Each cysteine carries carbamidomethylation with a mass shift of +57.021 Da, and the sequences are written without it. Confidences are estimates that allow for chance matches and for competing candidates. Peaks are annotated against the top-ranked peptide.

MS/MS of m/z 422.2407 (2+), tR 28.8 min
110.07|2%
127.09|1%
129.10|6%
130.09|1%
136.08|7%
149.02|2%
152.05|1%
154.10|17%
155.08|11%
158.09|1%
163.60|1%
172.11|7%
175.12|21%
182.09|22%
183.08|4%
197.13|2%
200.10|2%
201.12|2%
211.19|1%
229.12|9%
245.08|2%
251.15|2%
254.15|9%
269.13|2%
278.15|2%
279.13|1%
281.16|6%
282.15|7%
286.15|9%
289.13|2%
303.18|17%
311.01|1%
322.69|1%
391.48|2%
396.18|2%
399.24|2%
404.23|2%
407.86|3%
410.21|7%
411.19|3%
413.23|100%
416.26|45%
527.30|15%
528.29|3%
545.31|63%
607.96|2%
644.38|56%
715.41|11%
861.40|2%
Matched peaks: y1 = 175.12 | y2 = 303.18 | y3 = 416.26 | y4 = 545.31 | y5 = 644.38 | y5^2+ = 322.69 | y6 = 715.41 | b2 = 200.10 | y1-17 = 158.09 | y2-17 = 286.15 | y3-17 = 399.24 | y4-18 = 527.30 | b2-18 = 182.09 | b2-17 = 183.08 | b3-18 = 281.16 | b3-17 = 282.15 | b4-18 = 410.21 | b4-17 = 411.19 | a2 = 172.11 | parent-18^2+ = 413.23 | internal-VE-28 = 201.12 | internal-VE = 229.12
Match: QAVELQR (99%)
PTMs: none
Calculated mass: 842.4610 Da
Error: +6.9 ppm
Backbone bonds with an ion: 6 of 6
Protein: WD repeat-containing protein 26 (WDR26, Q9H7D7)
Protein positions: 307-313

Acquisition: The origin of the sample is Homo sapiens. The proteins had been digested by trypsin. The data were collected using HCD fragmentation.